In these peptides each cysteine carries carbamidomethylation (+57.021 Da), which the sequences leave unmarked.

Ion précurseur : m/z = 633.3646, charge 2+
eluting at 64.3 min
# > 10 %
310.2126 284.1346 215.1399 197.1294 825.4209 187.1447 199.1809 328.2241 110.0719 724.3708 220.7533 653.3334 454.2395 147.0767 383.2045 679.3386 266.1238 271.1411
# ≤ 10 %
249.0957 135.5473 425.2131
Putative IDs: {"LTLITAAQAVHQ": "near certain"}
PTMs: none
Chemical formula: C56H96N16O17
Mass error: +0.6 ppm
Explained intensity: 86%
Backbone bonds with an ion: 9 of 11
Protein match: Phosphate acetyltransferase (pta, A0A0H2ZPD3)
Position in protein: 313-324
Protein's organism: Streptococcus pneumoniae
Observed mass: 1264.715 Da
Order taken from the database: L1-T2, A7-Q8
Annotated peaks: 110.0719: imm H, 147.0767: y1, 187.1447: a2, 197.1294: b2-H2O, 215.1399: b2, 266.1238: y2-H2O, 271.1411: internal AAQ, 284.1346: y2, 310.2126: b3-H2O, 328.2241: b3, 383.2045: y3, 454.2395: y4, 653.3334: y6, 724.3708: y7, 825.4209: y8

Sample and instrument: Species in the dataset: Streptococcus pneumoniae TIGR4 and Streptococcus pneumoniae D39. Experimental condition: strain: D39; genotype: wild type; material: cell lysate; extract: size-exclusion fractions 4-5, >10 kDa, SDS-PAGE band. Digested with trypsin. Instrument: Q Exactive HF.